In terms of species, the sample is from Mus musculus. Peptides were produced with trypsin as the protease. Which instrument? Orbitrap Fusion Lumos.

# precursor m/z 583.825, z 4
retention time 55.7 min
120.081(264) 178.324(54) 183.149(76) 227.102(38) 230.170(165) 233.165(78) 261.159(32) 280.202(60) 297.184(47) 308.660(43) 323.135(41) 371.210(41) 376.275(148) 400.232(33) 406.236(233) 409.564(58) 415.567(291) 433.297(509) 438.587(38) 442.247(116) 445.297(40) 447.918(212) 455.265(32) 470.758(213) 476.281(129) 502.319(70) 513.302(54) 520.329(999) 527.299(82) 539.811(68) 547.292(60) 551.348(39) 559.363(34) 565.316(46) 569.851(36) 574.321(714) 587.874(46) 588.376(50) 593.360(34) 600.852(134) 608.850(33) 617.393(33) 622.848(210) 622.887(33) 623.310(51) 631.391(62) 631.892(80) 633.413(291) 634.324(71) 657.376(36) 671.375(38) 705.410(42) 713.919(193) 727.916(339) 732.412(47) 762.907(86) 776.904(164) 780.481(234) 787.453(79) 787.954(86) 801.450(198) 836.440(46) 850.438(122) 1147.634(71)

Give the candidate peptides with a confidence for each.
(tmt)-ESTSSK(tmt)S(ph)PPIFLSGK(tmt) - fairly high, 95%

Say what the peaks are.
- 520.33: y(3)
- 574.32: b(7)-H3PO4(2+)
- 433.30: y(2)
- 727.92: b(10)-H3PO4(2+)
- 633.41: y(4)
- 120.08: imm F
- 780.48: y(5)
- 622.85: b(8)-H3PO4(2+)
- 801.45: b(11)-H3PO4(2+)
- 230.17: whole tag
- 776.90: b(10)(2+)
- 376.28: y(1)
- 850.44: b(11)(2+)
- 233.17: int IF-CO
- 634.32: b(4)
- 1147.63: b(7)-H3PO4
- 502.32: y(3)-H2O
- 539.81: b(6)(2+)
- 547.29: b(3)
- 623.31: b(7)(2+)
- 445.30: int SK(tmt)
- 671.38: b(9)-H3PO4(2+)
- 261.16: int IF
- 455.27: int PPIF

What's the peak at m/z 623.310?
The identity of the m/z 623.310 peak is b(7)(2+): the first 7 residues (ESTSSKS), charge 2+.

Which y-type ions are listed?
y1, y2, y3, y4 and y5.

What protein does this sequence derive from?
General transcription factor II-I (Gtf2i, Q3UHU8), residues 777 to 791.